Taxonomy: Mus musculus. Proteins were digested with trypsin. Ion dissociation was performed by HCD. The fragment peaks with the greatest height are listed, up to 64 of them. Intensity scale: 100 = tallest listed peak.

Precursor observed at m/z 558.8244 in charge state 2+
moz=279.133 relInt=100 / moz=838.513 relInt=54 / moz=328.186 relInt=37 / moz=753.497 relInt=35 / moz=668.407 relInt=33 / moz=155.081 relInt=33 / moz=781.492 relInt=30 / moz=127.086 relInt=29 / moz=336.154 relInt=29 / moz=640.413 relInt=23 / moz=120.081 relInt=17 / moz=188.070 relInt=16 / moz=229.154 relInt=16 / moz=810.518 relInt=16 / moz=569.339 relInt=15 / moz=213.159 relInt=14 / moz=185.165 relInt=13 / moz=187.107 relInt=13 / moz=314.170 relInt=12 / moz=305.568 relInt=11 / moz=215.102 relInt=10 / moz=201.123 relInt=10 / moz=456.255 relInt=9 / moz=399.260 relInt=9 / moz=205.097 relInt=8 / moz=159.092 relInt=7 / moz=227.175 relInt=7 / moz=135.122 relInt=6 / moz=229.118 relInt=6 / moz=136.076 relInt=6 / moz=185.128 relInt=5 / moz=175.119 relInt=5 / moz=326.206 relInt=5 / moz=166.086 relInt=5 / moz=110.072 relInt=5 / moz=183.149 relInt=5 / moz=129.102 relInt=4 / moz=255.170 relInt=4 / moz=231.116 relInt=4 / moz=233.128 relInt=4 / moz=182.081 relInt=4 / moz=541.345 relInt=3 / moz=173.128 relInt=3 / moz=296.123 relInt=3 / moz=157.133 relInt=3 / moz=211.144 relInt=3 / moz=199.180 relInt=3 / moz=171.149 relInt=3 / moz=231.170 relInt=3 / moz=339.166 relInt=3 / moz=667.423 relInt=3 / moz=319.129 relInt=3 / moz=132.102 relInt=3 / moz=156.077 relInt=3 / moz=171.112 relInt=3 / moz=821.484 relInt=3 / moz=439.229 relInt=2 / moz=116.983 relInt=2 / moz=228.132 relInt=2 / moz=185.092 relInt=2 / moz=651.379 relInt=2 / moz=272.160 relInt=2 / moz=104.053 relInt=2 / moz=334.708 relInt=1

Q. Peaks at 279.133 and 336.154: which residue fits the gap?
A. The gap equals 57.021 and corresponds to glycine (G), which has a residue mass of 57.021.

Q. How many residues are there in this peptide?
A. Number of residues: 10.

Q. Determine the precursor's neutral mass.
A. In daltons, 1115.634, from (m/z − 1.00728) × 2.

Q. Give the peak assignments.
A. y2 = 279.13, b8 = 838.51, a7 = 753.50, b6 = 668.41, b7 = 781.49, y3 = 336.15, a6 = 640.41, a8 = 810.52, b5 = 569.34, b4 = 456.26, imm Y = 136.08, y1 = 182.08, a5 = 541.35, b8-NH3 = 821.48, b4-NH3 = 439.23, b6-NH3 = 651.38, b6 2+ = 334.71

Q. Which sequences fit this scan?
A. RLGELVLGPY 0.99